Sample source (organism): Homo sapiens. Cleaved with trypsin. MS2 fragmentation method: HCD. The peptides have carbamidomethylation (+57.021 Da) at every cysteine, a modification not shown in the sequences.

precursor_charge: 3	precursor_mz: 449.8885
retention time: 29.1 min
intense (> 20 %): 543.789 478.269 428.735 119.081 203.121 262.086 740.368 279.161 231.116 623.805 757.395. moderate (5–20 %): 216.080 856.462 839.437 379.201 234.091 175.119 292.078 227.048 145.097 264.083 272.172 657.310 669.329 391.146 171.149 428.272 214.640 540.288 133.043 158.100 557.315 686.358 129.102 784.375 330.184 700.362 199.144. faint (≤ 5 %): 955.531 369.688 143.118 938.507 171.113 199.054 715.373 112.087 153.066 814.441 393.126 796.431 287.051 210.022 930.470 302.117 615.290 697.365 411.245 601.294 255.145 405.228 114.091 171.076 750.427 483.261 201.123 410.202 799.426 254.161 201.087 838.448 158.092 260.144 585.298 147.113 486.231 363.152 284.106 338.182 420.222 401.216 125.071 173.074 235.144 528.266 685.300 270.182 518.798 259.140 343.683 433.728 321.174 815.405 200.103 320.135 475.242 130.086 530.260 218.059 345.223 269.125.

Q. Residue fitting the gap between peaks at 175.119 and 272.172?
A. Taking the difference yields 97.053, in agreement with proline (P), residue mass 97.053.

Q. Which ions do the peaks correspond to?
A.
mz,ion
175.119,y1+ +R
272.172,y2+ +P
428.272,y3+ +R
214.640,y3++
557.315,y4+ +E
279.161,y4++
686.358,y5+ +E
343.683,y5++
757.395,y6+ +A
379.201,y6++
856.462,y7+ +V
428.735,y7++
955.531,y8+ +V
478.269,y8++
543.789,y9++ +M
623.805,y10++ +C
262.086,b2+ +TC
393.126,b3+ +M
158.092,y1-NH3+
254.161,y2-H2O+
255.145,y2-NH3+
411.245,y3-NH3+
540.288,y4-NH3+
669.329,y5-NH3+
740.368,y6-NH3+
838.448,y7-H2O+
839.437,y7-NH3+
420.222,y7-NH3++
938.507,y8-NH3+
615.290,y10-NH3++
234.091,a2+
143.118,internal VA-CO
171.113,internal VA
171.149,internal VV-CO
199.144,internal VV
201.087,internal AE
203.121,internal MV-CO
231.116,internal MV
264.083,internal CM-CO
270.182,internal VVA
292.078,internal CM
330.184,internal MVV
391.146,internal CMV
486.231,internal AEER
112.087,immonium R-NH3
133.043,immonium C(cam)

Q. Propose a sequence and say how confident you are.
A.
1) TCMVVAEERPR - near certain

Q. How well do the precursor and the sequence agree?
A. m/z (calc) = 449.8884; error = +0.1 ppm.